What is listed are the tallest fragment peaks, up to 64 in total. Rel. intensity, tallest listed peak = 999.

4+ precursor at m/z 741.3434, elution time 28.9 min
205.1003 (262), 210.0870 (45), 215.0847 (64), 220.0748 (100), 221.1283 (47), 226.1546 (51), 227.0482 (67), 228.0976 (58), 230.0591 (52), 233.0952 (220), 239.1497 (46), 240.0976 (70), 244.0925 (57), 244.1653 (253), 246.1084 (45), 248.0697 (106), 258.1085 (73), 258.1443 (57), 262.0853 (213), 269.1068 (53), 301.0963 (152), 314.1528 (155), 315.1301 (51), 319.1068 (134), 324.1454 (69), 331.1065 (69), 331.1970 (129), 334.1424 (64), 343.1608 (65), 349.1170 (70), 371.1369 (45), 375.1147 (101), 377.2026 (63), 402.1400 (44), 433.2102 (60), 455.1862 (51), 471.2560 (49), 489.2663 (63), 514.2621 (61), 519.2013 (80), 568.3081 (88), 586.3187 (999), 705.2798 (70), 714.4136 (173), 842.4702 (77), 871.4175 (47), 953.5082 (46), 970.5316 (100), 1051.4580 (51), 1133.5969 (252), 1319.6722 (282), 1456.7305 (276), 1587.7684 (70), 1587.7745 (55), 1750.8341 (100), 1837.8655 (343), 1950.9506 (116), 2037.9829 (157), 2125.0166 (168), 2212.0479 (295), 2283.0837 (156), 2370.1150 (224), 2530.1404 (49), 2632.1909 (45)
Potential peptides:
1. VTMTC[+57.0215]SASSSISYMHWYQQKPGTSPK: high
Mods: carbamidomethylation on C5; Calculated mass: 2961.3459 Da; Backbone bonds with an ion: 20 of 25; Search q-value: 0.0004; Order taken from the database: V1-T4, G22-T23, P25-K26
Peak annotations: 205.1003 internal TM-CO; 215.0847 internal TM-H2O; 220.0748 internal C[+57.0215]S-CO; 226.1546 y2-H2O; 228.0976 internal SAS-H2O; 230.0591 internal C[+57.0215]S-H2O; 233.0952 internal TM; 244.1653 y2; 246.1084 internal SAS; 248.0697 internal C[+57.0215]S; 262.0853 internal TC[+57.0215]; 269.1068 internal MH; 301.0963 internal C[+57.0215]SA-H2O; 314.1528 b3-H2O; 319.1068 internal C[+57.0215]SA; 324.1454 internal HW; 331.1065 internal TC[+57.0215]S-H2O; 331.1970 y3; 334.1424 internal TMT; 343.1608 internal PGTS; 349.1170 internal TC[+57.0215]S; 433.2102 b4; 455.1862 internal MHW; 471.2560 y5-H2O; 489.2663 y5; 519.2013 internal SYMH; 568.3081 y6-H2O; 586.3187 y6; 714.4136 y7; 842.4702 y8; 953.5082 y9-NH3; 970.5316 y9; 1133.5969 y10; 1319.6722 y11; 1456.7305 y12; 1587.7745 y13; 1750.8341 y14; 1837.8655 y15; 1950.9506 y16; 2037.9829 y17; 2125.0166 y18; 2212.0479 y19; 2283.0837 y20; 2370.1150 y21; 2530.1404 y22

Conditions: Proteins were subjected to digestion with trypsin. Instrument | Q Exactive.